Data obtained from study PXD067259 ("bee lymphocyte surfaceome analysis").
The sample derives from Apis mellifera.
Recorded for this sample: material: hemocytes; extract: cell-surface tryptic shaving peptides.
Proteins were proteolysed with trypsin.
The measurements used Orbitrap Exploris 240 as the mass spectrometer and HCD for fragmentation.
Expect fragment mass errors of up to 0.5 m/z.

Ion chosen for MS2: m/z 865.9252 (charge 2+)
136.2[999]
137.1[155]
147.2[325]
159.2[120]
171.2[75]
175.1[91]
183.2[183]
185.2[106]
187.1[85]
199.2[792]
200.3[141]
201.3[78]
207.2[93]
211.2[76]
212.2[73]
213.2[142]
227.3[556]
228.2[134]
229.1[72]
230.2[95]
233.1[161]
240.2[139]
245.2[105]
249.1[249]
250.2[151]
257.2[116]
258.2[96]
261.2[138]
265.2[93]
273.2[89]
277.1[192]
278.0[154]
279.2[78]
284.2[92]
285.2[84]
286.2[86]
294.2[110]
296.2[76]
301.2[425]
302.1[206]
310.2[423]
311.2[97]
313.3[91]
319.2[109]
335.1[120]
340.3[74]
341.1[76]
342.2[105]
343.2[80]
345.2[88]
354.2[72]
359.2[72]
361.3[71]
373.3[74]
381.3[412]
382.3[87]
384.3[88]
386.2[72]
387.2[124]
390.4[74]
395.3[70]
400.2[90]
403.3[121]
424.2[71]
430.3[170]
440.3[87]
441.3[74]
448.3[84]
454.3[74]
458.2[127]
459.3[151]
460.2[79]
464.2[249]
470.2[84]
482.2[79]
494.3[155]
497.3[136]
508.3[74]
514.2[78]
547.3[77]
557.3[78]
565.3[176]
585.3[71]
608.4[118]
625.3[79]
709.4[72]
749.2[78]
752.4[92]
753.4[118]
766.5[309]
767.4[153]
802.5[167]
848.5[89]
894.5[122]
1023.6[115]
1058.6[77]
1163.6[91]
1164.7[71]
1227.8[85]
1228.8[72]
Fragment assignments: imm Y at 136.2, y1+ at 147.2, a2+ at 199.2, b2+ at 227.3, y2+ at 310.2, b3-NH3+ at 373.3, y3+ at 381.3, y3+ 13C at 382.3, b3+ at 390.4, y4+ at 494.3, y5+ at 608.4, y6+ at 709.4, y7+ at 766.5, y7+ 13C at 767.4, y8+ at 894.5, y9+ at 1023.6
Leading candidate: ILYNGM[Oxidation]EQGTNIAYK
Certainty: confident
Not ruled out: none
Modifications: oxidation on M6
Chemical formula: C76H119N19O25S
Monoisotopic mass: 1729.8345 Da
Share of listed intensity explained: 34%
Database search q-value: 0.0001
Neutral mass: 1729.836 Da
Order not shown by the fragments: N4-M6